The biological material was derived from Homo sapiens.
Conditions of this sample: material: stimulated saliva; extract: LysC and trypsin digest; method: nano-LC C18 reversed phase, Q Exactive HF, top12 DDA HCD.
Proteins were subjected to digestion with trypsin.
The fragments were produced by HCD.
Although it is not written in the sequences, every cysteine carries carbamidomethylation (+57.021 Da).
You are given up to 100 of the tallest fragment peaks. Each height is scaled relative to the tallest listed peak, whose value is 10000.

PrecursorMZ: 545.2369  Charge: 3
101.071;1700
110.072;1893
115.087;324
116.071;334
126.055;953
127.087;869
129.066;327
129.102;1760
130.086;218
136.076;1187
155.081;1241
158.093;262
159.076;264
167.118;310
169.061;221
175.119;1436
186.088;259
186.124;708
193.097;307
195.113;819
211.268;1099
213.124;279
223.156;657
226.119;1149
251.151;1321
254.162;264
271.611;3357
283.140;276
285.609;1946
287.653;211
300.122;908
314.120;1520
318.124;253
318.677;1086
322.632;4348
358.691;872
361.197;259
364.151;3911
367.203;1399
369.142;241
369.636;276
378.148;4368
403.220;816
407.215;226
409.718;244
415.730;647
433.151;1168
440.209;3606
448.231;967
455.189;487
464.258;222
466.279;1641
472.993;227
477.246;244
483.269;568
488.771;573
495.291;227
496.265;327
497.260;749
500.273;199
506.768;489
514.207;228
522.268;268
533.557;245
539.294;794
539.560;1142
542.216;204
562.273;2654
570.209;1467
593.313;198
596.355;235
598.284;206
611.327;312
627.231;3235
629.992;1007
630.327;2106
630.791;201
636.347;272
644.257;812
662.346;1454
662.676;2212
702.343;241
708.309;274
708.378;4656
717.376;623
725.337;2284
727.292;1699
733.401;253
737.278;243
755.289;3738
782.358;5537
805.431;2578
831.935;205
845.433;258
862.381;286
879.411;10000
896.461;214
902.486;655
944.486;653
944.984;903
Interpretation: CR[Deamidated]DHGQPGYNSWR (98%)
Mods: citrullination on R2; Theoretical neutral mass: 1632.6852 Da; Bonds covered: 11 of 12; Protein: Lactoperoxidase (LPO, P22079); Residues: 558-570; Precursor neutral mass: 1632.689 Da; Order not fixed by the main ion series: C1-R2
Marked peaks: y1 175.119, y2 361.197, y3 448.231, y4 562.273, y5 725.337, y6 782.358, y7 879.411, y7++ 440.209, b2 318.124, b3 433.151, b4 570.209, b4++ 285.609, b5 627.231, b5++ 314.120, b6 755.289, b6++ 378.148, b8++ 455.189, y1-NH3 158.093, y5-NH3 708.309, y7-NH3 862.381, b6-H2O 737.278, b6-H2O++ 369.142, b6-NH3++ 369.636, a4 542.216, a6 727.292, prec-NH3+++ 539.560, internal-PG-CO 127.087, internal-PG 155.081, internal-GQ 186.088, internal-QP 226.119, internal-GQP 283.140, imm(Q) 101.071, imm(H) 110.072, imm(Y) 136.076